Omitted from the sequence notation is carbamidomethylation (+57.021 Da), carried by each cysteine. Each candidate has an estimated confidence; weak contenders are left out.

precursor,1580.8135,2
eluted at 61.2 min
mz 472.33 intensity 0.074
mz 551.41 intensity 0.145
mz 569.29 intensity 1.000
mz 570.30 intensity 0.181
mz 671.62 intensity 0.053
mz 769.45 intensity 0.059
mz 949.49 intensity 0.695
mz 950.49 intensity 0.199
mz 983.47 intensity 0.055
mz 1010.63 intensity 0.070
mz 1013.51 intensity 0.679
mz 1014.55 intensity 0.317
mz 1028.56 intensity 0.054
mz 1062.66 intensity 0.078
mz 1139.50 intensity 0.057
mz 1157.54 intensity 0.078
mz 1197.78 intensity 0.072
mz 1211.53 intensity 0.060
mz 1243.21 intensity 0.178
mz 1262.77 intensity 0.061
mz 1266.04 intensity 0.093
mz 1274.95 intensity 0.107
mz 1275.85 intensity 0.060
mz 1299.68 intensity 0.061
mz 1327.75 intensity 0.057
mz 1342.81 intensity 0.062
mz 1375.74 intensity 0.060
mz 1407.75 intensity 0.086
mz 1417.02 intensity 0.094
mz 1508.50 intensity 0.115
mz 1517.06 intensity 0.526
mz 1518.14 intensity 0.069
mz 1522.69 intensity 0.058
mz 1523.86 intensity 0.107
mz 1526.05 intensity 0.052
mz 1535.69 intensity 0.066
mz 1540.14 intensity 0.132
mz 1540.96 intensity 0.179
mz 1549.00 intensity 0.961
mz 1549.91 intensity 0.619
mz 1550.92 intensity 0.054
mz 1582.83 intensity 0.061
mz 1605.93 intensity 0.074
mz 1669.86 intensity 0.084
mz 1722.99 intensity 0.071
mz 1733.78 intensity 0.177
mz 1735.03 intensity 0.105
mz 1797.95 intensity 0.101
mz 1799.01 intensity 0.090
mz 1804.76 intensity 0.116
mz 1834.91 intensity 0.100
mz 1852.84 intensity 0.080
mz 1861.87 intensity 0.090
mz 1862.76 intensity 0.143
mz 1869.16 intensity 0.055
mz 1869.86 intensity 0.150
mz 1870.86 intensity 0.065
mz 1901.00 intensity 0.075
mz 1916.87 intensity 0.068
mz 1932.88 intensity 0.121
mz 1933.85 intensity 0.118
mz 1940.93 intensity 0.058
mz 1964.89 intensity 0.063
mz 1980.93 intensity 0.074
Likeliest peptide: AVLTIDEKGTEAAGAM[Oxidation]FLEAIPM[Oxidation]SIPPEVK
Confidence: highly likely, 90%
Other candidates: none close
Calculated monoisotopic mass: 3159.6083 Da; Precursor error: +1.3 ppm; Share of listed intensity explained: 36%; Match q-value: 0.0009; Protein match: Alpha-1-antitrypsin (SERPINA1, P01009); Protein positions: 360-389; Organism: Homo sapiens; Precursor neutral mass: 3159.612 Da
Assignments:
472.33 → y4
569.29 → y5
769.45 → y7
1013.51 → y9
1197.78 → y11
1733.78 → y15
1804.76 → y16
1861.87 → y17
1932.88 → y18
1274.95 → y24++
1028.56 → b10
1157.54 → b11
1299.68 → b13
1834.91 → b18
1010.63 → b10-H2O
1139.50 → b11-H2O
1211.53 → b12-NH3
570.30 → y5 isotope
1014.55 → y9 isotope
1933.85 → y18 isotope

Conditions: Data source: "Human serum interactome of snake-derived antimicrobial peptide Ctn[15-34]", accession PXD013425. organism=Homo sapiens. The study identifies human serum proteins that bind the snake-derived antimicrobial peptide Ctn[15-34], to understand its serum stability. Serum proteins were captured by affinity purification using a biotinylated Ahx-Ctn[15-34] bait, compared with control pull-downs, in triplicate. Protease for the digest: trypsin. Instrument = LTQ Orbitrap Velos; fragmentation = CID. Fragments were measured at unit resolution, so match them within 0.5 m/z.